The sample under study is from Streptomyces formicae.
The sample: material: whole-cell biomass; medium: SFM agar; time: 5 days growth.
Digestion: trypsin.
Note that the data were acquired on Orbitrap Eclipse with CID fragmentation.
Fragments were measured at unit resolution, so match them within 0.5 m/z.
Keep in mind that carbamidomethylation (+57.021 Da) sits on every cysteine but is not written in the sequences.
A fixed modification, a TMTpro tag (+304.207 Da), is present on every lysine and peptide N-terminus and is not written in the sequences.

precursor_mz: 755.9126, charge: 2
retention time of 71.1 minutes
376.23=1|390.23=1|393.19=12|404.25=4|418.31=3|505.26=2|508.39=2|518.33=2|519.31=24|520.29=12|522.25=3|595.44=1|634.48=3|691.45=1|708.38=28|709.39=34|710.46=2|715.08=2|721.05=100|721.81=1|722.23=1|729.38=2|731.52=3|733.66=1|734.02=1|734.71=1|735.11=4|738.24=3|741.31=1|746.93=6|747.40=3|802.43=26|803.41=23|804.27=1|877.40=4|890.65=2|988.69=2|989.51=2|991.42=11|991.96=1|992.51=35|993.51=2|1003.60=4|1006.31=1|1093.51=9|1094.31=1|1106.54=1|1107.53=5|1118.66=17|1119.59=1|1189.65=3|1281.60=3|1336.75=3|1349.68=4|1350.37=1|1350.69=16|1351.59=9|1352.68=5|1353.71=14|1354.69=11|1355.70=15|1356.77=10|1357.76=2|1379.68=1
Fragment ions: {"393.19": "y3", "418.31": "b1", "634.48": "b3", "731.52": "y6-H2O", "746.93": "p-H2O(2+)", "877.40": "y7", "890.65": "b5", "1003.60": "b6", "1093.51": "y9", "1094.31": "y9 isotope", "1118.66": "b7", "1119.59": "b7 isotope", "1189.65": "b8", "1336.75": "b9"}
What it could be: {"LSEQQLDAFR": 0.90}
Elemental formula: C60[13C]7H108N16[15N]2O21
Theoretical neutral mass: 1509.8112 Da
Share of listed intensity explained: 14%
From protein: Pyruvate dehydrogenase E1 component (KY5_2447, A0A291Q7I9)
Location: 170-179
Measured neutral mass: 1509.811 Da